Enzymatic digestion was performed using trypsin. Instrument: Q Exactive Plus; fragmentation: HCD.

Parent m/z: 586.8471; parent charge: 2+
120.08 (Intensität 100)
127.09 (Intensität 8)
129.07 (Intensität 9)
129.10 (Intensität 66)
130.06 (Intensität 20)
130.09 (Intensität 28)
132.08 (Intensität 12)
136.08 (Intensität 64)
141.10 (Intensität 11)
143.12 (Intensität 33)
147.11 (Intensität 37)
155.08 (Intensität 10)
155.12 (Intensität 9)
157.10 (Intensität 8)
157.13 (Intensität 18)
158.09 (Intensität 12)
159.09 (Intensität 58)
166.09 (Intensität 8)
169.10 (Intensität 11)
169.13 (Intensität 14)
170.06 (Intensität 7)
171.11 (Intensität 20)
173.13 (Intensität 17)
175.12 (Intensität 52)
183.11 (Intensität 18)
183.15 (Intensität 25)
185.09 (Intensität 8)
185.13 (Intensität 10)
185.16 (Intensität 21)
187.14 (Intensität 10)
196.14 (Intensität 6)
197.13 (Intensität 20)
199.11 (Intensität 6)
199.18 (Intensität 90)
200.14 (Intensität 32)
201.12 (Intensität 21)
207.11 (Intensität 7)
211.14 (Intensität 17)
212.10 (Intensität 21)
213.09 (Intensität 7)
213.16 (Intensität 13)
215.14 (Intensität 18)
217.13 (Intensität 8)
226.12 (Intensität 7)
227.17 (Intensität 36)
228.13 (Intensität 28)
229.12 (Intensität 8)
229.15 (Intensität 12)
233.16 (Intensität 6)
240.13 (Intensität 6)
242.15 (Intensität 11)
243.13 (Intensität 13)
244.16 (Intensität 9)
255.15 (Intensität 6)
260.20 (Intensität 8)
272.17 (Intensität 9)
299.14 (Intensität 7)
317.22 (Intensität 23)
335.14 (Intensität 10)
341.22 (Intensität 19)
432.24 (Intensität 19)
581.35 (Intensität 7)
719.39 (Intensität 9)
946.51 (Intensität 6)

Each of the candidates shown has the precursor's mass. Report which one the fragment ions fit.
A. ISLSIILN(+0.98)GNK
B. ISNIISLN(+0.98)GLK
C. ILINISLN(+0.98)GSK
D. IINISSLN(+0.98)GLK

D
For the b and y ions, the match counts are 2 for A, 5 for B, 4 for C and 8 for D.

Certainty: secure, 99%
Ion assignments: {"a2": 199.18, "y1-H2O": 129.10, "y1": 147.11, "b2": 227.17, "y1-NH3": 130.09, "y3": 317.22, "b3": 341.22, "y4": 432.24, "y7": 719.39, "y2": 260.20, "y9": 946.51}